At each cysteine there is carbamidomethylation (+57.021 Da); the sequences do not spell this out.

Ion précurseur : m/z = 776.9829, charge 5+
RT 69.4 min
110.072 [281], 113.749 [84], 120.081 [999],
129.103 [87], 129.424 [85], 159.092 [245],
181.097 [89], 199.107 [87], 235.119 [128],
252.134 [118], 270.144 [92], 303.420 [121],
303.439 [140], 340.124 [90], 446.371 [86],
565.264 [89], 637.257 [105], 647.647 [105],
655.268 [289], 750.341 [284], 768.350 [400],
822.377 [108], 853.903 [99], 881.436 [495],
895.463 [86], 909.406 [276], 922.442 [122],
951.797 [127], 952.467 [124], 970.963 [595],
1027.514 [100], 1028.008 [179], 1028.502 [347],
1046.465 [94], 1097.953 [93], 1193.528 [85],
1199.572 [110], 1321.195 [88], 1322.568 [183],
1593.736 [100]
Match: DSHVDTILFPTAWMNVLPHLSAIEFHSAWAMGMR (almost certain, 99%)
Share of listed intensity explained: 79%
Backbone bonds with an ion: 17 of 33
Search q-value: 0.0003
Observed mass: 3879.878 Da
Annotation:
  565.264 y5
  822.377 y7
  909.406 y8
  1046.465 y9
  1193.528 y10
  1322.568 y11
  1593.736 y14
  853.903 y15(2+)
  922.442 y16(2+)
  647.647 y17(3+)
  1027.514 y18(2+)
  1199.572 y21(2+)
  951.797 y25(3+)
  340.124 b3
  655.268 b6
  768.350 b7
  881.436 b8
  1028.502 b9
  637.257 b6-H2O
  750.341 b7-H2O
  181.097 internal PT-H2O
  199.107 internal PT
  235.119 internal PH
  252.134 internal PTA-H2O
  270.144 internal PTA
  110.072 Imm-H
  120.081 Imm-F
  159.092 Imm-W
  1028.008 y18(2+)+i

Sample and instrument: Enzymatic digestion was performed using trypsin. Spectra from Q Exactive HF-X.